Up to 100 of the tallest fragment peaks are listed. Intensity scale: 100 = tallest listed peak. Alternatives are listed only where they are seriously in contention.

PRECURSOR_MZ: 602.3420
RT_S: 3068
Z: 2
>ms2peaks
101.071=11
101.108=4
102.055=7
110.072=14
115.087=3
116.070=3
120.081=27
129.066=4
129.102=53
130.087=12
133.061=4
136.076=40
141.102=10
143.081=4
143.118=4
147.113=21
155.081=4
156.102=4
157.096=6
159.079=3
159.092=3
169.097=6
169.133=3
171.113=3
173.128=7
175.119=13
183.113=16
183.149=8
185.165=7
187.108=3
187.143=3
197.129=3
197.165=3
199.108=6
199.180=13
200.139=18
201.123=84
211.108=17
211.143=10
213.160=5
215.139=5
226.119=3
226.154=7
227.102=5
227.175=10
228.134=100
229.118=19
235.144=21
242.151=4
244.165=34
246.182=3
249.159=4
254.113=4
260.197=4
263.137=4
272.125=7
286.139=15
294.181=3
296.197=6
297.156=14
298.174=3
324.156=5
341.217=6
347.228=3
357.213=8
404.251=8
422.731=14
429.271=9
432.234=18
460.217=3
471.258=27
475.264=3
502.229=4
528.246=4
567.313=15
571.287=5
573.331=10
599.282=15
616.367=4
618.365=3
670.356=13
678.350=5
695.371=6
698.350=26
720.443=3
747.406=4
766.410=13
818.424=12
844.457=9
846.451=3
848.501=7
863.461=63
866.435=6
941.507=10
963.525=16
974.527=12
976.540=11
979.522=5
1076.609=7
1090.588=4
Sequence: INLPAQYGSLK (99%)
Theoretical neutral mass: 1202.6659 Da; Error: +2.9 ppm; Intensity explained: 39%; Stretches of unproven order: none
Annotated peaks: 101.071: Q immonium, 101.108: K immonium, 129.102: y1-H2O+, 130.087: y1-NH3+, 136.076: Y immonium, 147.113: y1+, 200.139: a2+, 211.108: b2-NH3+, 228.134: b2+, 260.197: y2+, 297.156: internal-PAQ, 341.217: b3+, 347.228: y3+, 404.251: y4+, 432.234: y8++, 460.217: internal-PAQY, 567.313: y5+, 678.350: y6-NH3+, 695.371: y6+, 766.410: y7+, 863.461: y8+, 976.540: y9+, 1090.588: y10+

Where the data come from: The sample comes from Drosophila melanogaster. The digesting enzyme was trypsin. Note that the data were acquired on Q Exactive with HCD fragmentation.